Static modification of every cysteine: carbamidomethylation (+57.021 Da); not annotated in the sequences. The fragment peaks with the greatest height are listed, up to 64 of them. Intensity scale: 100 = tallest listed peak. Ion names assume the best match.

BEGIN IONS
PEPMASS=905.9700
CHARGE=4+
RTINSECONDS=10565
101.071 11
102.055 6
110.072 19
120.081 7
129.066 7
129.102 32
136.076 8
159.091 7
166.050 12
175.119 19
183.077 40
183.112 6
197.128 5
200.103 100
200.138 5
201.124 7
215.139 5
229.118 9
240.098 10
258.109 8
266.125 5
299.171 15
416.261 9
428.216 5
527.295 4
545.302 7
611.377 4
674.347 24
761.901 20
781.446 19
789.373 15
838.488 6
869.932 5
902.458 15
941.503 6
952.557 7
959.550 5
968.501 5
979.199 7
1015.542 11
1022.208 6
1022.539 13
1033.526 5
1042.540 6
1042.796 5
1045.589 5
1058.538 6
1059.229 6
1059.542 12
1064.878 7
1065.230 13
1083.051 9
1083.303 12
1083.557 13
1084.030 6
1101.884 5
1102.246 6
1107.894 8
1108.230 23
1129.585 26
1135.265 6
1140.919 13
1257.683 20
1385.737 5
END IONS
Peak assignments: {"101.071": "Imm-Q", "102.055": "Imm-E", "110.072": "Imm-H", "175.119": "y1", "183.077": "b2-NH3", "197.128": "internal LT-H2O", "200.103": "b2", "201.124": "internal VE-CO", "215.139": "internal LT", "229.118": "internal VE", "240.098": "internal EQ-H2O", "258.109": "internal EQ", "266.125": "internal HQ", "299.171": "b3", "416.261": "y3", "428.216": "b4", "527.295": "y4-H2O", "545.302": "y4", "674.347": "y5", "761.901": "y12^2", "789.373": "y6", "869.932": "y14^2", "902.458": "y7", "941.503": "b16^2", "1015.542": "y8", "1022.208": "y25^3", "1022.539": "y25^3 13C", "1107.894": "y27^3", "1108.230": "y27^3 13C", "1129.585": "y9", "1140.919": "y28^3", "1257.683": "y10", "1385.737": "y11"}
Candidate: AQVEQELTTLRLQLEETDHQKNLLDEELQR via the M+1 peak
Confidence: probable
Chemical formula: C153H255N45O56; Share of listed intensity explained: 66%; Cleavages seen: 16 of 29; Source protein: Plectin (PLEC, Q15149); Species: Homo sapiens; Stretches of unproven order: A1-Q2, E6-E16, T17-D18, L28-Q29

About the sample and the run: Species sampled: Homo sapiens. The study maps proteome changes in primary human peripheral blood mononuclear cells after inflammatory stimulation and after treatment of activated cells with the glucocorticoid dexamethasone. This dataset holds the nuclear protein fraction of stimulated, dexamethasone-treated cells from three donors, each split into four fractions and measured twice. Sample conditions: material: peripheral blood mononuclear cells; treatment: inflammatory stimulation plus dexamethasone; extract: nuclear proteins; method: Q Exactive LC-MS/MS. Protease for the digest: trypsin. Fragmentation by HCD.